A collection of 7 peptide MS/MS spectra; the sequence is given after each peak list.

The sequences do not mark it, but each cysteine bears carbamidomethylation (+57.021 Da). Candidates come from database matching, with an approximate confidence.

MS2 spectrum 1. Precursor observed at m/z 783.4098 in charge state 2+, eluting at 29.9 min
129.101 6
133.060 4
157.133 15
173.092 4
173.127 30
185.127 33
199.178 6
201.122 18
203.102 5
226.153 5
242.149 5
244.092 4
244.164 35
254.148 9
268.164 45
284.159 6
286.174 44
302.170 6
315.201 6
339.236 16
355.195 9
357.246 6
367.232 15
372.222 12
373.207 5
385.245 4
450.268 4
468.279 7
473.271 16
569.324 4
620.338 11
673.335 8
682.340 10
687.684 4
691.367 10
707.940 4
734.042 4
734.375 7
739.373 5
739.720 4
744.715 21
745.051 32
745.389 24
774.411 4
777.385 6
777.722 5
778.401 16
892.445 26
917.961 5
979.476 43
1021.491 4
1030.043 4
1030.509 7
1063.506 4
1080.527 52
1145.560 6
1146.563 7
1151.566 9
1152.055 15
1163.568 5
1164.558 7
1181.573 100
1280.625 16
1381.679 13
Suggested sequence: IATVTTSNSAFTGAPK
Assignment confidence: high, 99%
Alternatives: none
Modifications: none
Elemental formula: C68H112N18O24
Calculated mass: 1564.8097 Da
Precursor error: -3.0 ppm
Ions assigned:
ion	m/z
y2	244.164
y3	315.201
y4	372.222
y5	473.271
y6	620.338
y7	691.367
y8	778.401
y9	892.445
y10	979.476
y11	1080.527
y12	1181.573
y13	1280.625
y14	1381.679
b2	185.127
b3	286.174
b4	385.245
y1-H2O	129.101
y2-H2O	226.153
y4-NH3	355.195
y11-NH3	1063.506
y12-H2O	1163.568
y12-NH3	1164.558
y14-H2O++	682.340
b3-H2O	268.164
b4-H2O	367.232
b5-H2O	468.279
b6-H2O	569.324
a2	157.133
a4	357.246
precursor-H2O++	774.411
internal AT	173.092
internal TV-CO	173.127
internal TV	201.122
internal TT	203.102
internal TVT-H2O	284.159
internal TVT	302.170
internal ATVT	373.207

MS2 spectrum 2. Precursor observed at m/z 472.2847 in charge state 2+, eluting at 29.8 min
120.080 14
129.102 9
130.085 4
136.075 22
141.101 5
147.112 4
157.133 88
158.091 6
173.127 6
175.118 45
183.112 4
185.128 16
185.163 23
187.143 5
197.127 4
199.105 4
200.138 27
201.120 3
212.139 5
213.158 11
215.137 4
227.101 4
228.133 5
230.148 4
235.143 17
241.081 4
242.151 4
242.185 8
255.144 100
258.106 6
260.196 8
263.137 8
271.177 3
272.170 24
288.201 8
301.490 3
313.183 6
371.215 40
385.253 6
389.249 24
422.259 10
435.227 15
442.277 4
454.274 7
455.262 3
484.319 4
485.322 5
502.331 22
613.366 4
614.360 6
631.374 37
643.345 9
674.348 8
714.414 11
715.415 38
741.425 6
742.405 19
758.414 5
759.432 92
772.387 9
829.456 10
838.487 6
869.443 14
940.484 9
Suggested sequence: AIQEITIR
Assignment confidence: fairly high, 90%
Alternatives: none
Modifications: none
Elemental formula: C41H74N12O13
Calculated mass: 942.5498 Da
Precursor error: +5.3 ppm
Ions assigned:
ion	m/z
y1	175.118
y2	288.201
y3	389.249
y4	502.331
y5	631.374
y6	759.432
b2	185.128
b3	313.183
y1-NH3	158.091
y2-NH3	271.177
y4-H2O	484.319
y5-H2O	613.366
y6-H2O	741.425
y6-NH3	742.405
y6-H2O++	371.215
a2	157.133
internal IT-CO	187.143
internal IT-H2O	197.127
internal IT	215.137
internal IQ	242.151
internal QE	258.106

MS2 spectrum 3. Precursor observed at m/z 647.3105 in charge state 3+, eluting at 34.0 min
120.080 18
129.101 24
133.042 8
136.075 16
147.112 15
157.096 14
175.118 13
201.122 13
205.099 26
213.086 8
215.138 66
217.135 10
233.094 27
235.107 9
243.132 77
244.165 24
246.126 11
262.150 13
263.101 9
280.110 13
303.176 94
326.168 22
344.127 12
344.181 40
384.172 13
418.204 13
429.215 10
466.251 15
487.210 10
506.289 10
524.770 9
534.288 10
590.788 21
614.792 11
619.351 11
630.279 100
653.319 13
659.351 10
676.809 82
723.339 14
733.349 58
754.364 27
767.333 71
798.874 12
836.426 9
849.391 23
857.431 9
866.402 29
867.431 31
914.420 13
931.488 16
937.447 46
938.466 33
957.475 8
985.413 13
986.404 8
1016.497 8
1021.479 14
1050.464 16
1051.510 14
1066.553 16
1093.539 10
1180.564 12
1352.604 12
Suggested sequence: IETMLGDSGVAVHPDDQR
Assignment confidence: high, 99%
Alternatives: none
Modifications: none
Elemental formula: C80H130N24O30S
Calculated mass: 1938.9105 Da
Precursor error: -0.4 ppm
Ions assigned:
ion	m/z
y1	175.118
y2	303.176
y3	418.204
y5	630.279
y6	767.333
y6++	384.172
y7	866.402
y8	937.447
y10	1093.539
y11	1180.564
y11++	590.788
y13	1352.604
y13++	676.809
y14++	733.349
y15++	798.874
y16++	849.391
b2	243.132
b3	344.181
b3-H2O	326.168
a2	215.138
internal GV-CO	129.101
internal GV	157.096
internal TM-CO	205.099
internal PD	213.086
internal TM	233.094

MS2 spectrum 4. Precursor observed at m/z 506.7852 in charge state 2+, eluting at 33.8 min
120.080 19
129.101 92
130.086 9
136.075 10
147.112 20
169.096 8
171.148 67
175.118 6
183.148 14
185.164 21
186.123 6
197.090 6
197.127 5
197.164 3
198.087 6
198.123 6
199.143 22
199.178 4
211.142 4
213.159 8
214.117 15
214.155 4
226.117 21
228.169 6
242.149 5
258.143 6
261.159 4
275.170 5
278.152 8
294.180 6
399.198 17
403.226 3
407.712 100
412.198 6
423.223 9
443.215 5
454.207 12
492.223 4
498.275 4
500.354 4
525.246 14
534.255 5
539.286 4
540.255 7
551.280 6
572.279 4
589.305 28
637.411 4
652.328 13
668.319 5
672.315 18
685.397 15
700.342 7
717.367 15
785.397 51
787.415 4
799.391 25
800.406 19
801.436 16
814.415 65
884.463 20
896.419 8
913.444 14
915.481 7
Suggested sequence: KVLFACFK
Assignment confidence: high, 99%
Alternatives: none
Modifications: only the fixed ones
Elemental formula: C49H77N11O10S
Calculated mass: 1011.5576 Da
Precursor error: -1.7 ppm
Ions assigned:
ion	m/z
y1	147.112
y2	294.180
y3	454.207
y4	525.246
y5	672.315
y6	785.397
y7	884.463
b2	228.169
y1-H2O	129.101
y1-NH3	130.086
b2-NH3	211.142
precursor-NH3++	498.275
Imm-F	120.080

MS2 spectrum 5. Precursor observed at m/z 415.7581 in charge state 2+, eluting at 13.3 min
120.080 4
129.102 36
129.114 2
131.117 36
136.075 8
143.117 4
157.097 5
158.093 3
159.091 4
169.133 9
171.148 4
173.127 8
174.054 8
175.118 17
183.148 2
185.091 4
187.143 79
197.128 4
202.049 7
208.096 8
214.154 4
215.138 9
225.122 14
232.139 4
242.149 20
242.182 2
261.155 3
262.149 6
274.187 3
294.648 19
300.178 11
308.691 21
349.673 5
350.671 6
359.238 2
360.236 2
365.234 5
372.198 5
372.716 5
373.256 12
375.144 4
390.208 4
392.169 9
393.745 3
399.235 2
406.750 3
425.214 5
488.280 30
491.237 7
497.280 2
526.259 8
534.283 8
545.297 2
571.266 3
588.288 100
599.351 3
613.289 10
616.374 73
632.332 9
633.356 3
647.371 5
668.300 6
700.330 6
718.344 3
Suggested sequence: TIKDVVR
Assignment confidence: high, 99%
Alternatives: none
Modifications: none
Elemental formula: C36H67N11O11
Calculated mass: 829.5022 Da
Precursor error: -0.6 ppm
Ions assigned:
ion	m/z
y1	175.118
y2	274.187
y3	373.256
y4	488.280
y5	616.374
y5++	308.691
y6++	365.234
b2	215.138
y1-NH3	158.093
y5-NH3	599.351
y5-NH3++	300.178
b2-H2O	197.128
a2	187.143
precursor-H2O++	406.750
Imm-R	129.114

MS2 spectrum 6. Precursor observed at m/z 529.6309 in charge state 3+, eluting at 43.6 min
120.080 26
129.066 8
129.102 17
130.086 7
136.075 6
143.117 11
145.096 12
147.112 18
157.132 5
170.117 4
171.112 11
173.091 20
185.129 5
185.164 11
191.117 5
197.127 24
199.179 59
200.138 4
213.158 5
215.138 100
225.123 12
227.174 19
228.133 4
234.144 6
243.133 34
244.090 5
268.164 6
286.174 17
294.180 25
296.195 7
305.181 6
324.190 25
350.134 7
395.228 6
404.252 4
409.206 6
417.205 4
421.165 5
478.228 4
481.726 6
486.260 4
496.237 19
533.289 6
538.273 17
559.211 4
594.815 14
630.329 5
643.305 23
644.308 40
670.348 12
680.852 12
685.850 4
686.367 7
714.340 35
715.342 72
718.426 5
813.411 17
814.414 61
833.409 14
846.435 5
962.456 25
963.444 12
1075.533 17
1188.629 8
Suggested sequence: LLTALIEYHEVASK
Assignment confidence: high, 99%
Alternatives: none
Modifications: none
Elemental formula: C73H119N17O22
Calculated mass: 1585.8716 Da
Precursor error: -0.4 ppm
Ions assigned:
ion	m/z
y1	147.112
y2	234.144
y3	305.181
y4	404.252
y5	533.289
y6	670.348
y7	833.409
y7++	417.205
y8	962.456
y8++	481.726
y9	1075.533
y9++	538.273
y10	1188.629
y10++	594.815
y11++	630.329
y12++	680.852
b2	227.174
y1-H2O	129.102
y1-NH3	130.086
a2	199.179
internal LTA-H2O	268.164
internal LTA	286.174
internal EYHE	559.211
Imm-Y	136.075

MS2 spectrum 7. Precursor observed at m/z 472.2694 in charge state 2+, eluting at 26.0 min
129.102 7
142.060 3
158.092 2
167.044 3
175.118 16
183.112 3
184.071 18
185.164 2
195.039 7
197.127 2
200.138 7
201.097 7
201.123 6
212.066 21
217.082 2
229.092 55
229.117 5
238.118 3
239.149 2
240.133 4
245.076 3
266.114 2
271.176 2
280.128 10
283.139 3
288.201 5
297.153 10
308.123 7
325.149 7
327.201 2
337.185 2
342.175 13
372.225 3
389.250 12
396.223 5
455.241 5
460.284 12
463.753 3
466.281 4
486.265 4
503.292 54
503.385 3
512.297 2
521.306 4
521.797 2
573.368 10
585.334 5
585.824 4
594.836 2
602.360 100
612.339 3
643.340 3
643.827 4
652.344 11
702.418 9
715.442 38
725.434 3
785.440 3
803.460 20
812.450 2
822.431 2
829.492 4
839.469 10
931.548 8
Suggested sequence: NNIVNTLR
Assignment confidence: high, 99%
Alternatives: none
Modifications: none
Elemental formula: C39H70N14O13
Calculated mass: 942.5247 Da
Precursor error: -0.5 ppm
Ions assigned:
ion	m/z
y1	175.118
y2	288.201
y3	389.250
y4	503.292
y5	602.360
y6	715.442
y7	829.492
b2	229.092
b3	342.175
y1-NH3	158.092
y2-NH3	271.176
y3-NH3	372.225
y4-NH3	486.265
y5-NH3	585.334
b2-NH3	212.066
b3-NH3	325.149
a2	201.097
precursor-NH3++	463.753
internal NIV	327.201

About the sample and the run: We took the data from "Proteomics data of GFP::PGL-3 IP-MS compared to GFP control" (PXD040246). The sample analysed here came from Caenorhabditis elegans. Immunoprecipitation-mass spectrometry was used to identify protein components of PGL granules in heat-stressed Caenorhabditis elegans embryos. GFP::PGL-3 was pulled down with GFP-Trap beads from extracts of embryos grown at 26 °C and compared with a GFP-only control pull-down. Recorded for this sample: material: embryos; treatment: heat stress (26 °C); extract: GFP-Trap immunoprecipitation. Proteolysis was carried out with trypsin. These are HCD spectra acquired on Orbitrap Exploris 480.